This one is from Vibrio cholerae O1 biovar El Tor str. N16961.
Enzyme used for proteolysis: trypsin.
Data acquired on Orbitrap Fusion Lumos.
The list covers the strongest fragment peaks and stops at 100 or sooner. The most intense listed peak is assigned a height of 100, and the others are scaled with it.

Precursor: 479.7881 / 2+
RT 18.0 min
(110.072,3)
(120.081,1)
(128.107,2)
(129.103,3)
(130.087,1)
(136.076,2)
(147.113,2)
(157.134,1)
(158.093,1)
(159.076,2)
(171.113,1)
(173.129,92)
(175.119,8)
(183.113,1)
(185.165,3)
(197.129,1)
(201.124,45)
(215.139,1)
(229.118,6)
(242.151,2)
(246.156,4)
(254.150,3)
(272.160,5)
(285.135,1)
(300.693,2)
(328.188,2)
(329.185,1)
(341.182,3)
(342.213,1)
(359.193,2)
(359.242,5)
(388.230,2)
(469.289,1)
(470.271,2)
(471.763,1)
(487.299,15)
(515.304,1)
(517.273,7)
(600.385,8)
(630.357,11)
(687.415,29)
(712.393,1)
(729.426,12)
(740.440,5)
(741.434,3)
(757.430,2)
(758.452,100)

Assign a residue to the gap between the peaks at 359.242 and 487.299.
Peak-to-peak difference 128.057; matches glutamine (Q), residue mass 128.059.

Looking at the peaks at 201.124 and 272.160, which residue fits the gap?
A gap of 71.036 fits alanine (A), residue mass 71.037.

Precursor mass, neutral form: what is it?
From (m/z − 1.00728) × 2 we get 957.562 Da.

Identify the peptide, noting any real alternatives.
SIASIQLAR
ID confidence: confident

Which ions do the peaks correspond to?
175.119 [y1+], 246.156 [y2+], 359.242 [y3+], 487.299 [y4+], 600.385 [y5+], 300.693 [y5++], 687.415 [y6+], 758.452 [y7+], 201.124 [b2+], 272.160 [b3+], 359.193 [b4+], 158.093 [y1-NH3+], 342.213 [y3-NH3+], 469.289 [y4-H2O+], 470.271 [y4-NH3+], 740.440 [y7-H2O+], 183.113 [b2-H2O+], 254.150 [b3-H2O+], 341.182 [b4-H2O+], 173.129 [a2+], 159.076 [internal AS], 242.151 [internal IQ], 329.185 [internal SIQ]

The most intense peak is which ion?
The peak at m/z 758.452 is y7+: the last 7 residues (ASIQLAR), charge 1+.

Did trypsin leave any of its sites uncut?
No site was missed.

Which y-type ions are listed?
y1, y2, y3, y4, y5, y6 and y7.